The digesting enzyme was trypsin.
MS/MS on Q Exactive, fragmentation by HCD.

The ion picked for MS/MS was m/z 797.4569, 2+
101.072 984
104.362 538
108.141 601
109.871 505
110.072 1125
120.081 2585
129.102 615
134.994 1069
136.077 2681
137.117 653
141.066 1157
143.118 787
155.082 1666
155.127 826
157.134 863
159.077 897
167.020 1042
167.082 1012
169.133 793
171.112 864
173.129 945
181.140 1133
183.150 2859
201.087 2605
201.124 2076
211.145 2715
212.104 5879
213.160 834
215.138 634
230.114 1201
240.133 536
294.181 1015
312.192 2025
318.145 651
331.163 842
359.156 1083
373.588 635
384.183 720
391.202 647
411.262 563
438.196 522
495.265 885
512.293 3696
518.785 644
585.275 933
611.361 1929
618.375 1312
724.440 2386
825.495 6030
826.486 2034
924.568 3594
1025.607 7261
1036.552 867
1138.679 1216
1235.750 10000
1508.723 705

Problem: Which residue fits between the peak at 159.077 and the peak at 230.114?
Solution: The gap comes to 71.037. The residue that fits is alanine (A), residue mass 71.037.

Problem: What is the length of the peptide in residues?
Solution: 15 amino acid residues.

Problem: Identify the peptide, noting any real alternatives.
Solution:
- GTAEPITVTIVPAYR[Label:13C(6)]: confident

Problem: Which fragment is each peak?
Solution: y11 = 1235.75; y9 = 1025.61; y7 = 825.50; b3-H2O = 212.10; y4 = 512.29; y8 = 924.57; int. PI-CO = 183.15; int. PI = 211.15; immonium Y = 136.08; int. AE = 201.09; y6 = 724.44; int. TV = 201.12; int. PIT = 312.19; y5 = 611.36; y11²⁺ = 618.38; y10 = 1138.68; b3 = 230.11; b2-H2O = 141.07; y1 = 181.14; b4 = 359.16; int. PIT-H2O = 294.18; int. TV-CO = 173.13; b2 = 159.08; y4-NH3 = 495.27; a4 = 331.16; int. IV = 213.16; int. IT = 215.14; int. PITV = 411.26; b5-H2O = 438.20

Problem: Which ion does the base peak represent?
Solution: The identity of the m/z 1235.750 peak is y11: the last 11 residues (PITVTIVPAYR), charge 1+.

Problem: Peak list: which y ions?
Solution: y1, y4, y5, y6, y7, y8, y9, y10 and y11.